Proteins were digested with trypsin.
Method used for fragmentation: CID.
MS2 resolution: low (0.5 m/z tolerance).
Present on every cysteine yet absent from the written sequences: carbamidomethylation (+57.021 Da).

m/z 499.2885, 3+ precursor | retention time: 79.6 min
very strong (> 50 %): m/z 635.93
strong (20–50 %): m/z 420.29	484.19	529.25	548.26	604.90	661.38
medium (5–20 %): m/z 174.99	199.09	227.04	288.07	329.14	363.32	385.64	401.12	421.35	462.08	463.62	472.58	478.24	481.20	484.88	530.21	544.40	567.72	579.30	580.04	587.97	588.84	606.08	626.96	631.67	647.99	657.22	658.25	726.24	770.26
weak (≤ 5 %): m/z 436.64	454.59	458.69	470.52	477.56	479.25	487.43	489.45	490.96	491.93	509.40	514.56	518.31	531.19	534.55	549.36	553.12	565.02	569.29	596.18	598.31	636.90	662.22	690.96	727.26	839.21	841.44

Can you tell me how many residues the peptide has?
12 residues.

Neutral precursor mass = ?
Using (m/z − 1.00728) × 3, the mass is 1494.844 Da.

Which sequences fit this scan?
RFAFGFLQQLLR (almost certain)

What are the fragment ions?
y1 +R = 174.99; y2 +L = 288.07; y3 +L = 401.12; y4 +Q = 529.25; y5 +Q = 657.22; y5^2+ = 329.14; y6 +L = 770.26; y6^2+ = 385.64; b5 = 579.30; b6 +F = 726.24; b7^2+ +L = 420.29; b8^2+ +Q = 484.19; b9^2+ +Q = 548.26; b10^2+ +L = 604.90; b11^2+ +L = 661.38; y4 isotope = 530.21; y5 isotope = 658.25; b6 isotope = 727.26

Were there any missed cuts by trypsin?
Total missed: 1 (after R1).